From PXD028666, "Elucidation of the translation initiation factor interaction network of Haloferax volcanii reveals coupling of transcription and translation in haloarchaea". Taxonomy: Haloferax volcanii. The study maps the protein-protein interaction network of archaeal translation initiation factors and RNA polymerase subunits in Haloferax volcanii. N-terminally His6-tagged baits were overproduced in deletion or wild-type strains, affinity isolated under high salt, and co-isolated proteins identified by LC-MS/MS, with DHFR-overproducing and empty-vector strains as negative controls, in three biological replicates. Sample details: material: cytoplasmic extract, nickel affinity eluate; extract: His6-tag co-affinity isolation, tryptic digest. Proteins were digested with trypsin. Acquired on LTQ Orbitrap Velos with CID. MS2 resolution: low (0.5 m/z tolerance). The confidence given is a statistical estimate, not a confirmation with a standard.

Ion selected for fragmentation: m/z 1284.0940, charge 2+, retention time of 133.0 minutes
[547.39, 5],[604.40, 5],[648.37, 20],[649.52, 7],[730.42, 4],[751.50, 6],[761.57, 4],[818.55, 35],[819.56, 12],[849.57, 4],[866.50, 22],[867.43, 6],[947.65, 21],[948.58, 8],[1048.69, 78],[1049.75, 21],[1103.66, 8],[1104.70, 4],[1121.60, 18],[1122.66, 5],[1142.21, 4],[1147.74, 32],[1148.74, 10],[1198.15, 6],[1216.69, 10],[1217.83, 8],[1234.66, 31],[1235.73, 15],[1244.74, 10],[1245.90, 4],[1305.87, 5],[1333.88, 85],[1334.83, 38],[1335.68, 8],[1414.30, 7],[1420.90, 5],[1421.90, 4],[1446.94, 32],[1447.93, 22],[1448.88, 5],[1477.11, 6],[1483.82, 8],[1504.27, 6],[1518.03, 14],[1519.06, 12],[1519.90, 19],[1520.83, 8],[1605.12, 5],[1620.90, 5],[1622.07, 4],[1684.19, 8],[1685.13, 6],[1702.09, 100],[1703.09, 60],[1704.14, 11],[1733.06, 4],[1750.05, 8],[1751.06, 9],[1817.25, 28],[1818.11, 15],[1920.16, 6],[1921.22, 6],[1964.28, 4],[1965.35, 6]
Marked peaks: 547.39 = y5, 648.37 = y6 +T, 761.57 = y7 +L, 818.55 = y8 +G, 947.65 = y9 +E, 1048.69 = y10 +T, 1147.74 = y11 +V, 1333.88 = y13 +AD, 1446.94 = y14 +I, 1518.03 = y15 +A, 1605.12 = y16 +S, 1702.09 = y17 +P, 1817.25 = y18 +D, 604.40 = b5, 751.50 = b6 +F, 866.50 = b7 +D, 1121.60 = b10 +PSA, 1234.66 = b11 +I, 1305.87 = b12 +A, 1420.90 = b13 +D, 1519.90 = b14 +V, 1620.90 = b15 +T, 1750.05 = b16 +E, 1920.16 = b18 +GL, 1244.74 = y12-H2O, 1103.66 = b10-H2O, 1216.69 = b11-H2O, 649.52 = y6 iso1, 819.56 = y8 iso1, 867.43 = b7 iso1, 948.58 = y9 iso1, 1049.75 = y10 iso1, 1122.66 = b10 iso1, 1148.74 = y11 iso1, 1217.83 = b11-H2O iso1, 1235.73 = b11 iso1, 1245.90 = y12-H2O iso1, 1334.83 = y13 iso1, 1421.90 = b13 iso1, 1447.93 = y14 iso1, 1519.06 = y15 iso1, 1520.83 = b14 iso1, 1622.07 = b15 iso1, 1703.09 = y17 iso1, 1751.06 = b16 iso1, 1818.11 = y18 iso1, 1921.22 = b18 iso1
Match: MDIDEFDPSAIADVTEGLTGSDLR (confident, 99%)
Molecular formula: C108H171N27O43S; Monoisotopic mass: 2566.1745 Da; Precursor error: -0.4 ppm; Neutral mass: 2566.173 Da; Order taken from the database: M1-E5, G20-R24